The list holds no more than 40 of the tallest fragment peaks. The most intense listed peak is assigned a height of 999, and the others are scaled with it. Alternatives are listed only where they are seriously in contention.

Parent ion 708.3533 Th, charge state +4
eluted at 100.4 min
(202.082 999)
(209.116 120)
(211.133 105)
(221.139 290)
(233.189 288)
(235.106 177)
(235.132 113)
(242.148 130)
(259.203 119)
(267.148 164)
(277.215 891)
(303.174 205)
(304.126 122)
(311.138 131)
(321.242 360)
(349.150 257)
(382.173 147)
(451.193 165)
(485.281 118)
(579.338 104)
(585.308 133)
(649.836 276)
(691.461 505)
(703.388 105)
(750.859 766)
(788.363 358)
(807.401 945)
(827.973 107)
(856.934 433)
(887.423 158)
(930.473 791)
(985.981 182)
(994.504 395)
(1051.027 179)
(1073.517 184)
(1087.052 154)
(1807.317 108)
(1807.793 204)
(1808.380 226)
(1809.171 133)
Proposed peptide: SNFFYAIQFVLSDEFSHLRPEQR
Chance of being right: 99%
Other candidates: -
Modified residues: none | Formula: C131H188N34O37 | Calculated mass: 2829.3875 Da | Matched intensity: 56% | Bond coverage: 12 of 22 | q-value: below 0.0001 | Protein: Structural maintenance of chromosomes protein 3 (SMC3, Q9UQE7) | Taxon: Homo sapiens | Order not fixed by the main ion series: S1-N2, F4-A6, S12-D13, F15-L18, R19-E21, Q22-R23
Peak assignments:
  202.082 b2+
  235.106 int YA
  242.148 int IQ
  303.174 y2+
  311.138 int FY
  349.150 b3+
  382.173 int FYA
  585.308 y9++
  649.836 y10++
  750.859 y12++
  807.401 y13++
  856.934 y14++
  930.473 y15++
  985.981 y16-NH3++
  994.504 y16++
  1051.027 y17++
  1073.517 b18++

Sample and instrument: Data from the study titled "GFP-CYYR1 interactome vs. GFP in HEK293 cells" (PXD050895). The sample comes from Homo sapiens. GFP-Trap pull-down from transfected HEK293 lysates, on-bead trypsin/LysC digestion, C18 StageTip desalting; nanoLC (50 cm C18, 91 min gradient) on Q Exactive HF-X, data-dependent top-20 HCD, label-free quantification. Recorded for this sample: strain: HEK293; material: cell lysate; extract: GFP-Trap affinity pull-down. Enzymatic digestion was performed using trypsin. Instrument: Q Exactive HF-X, HCD.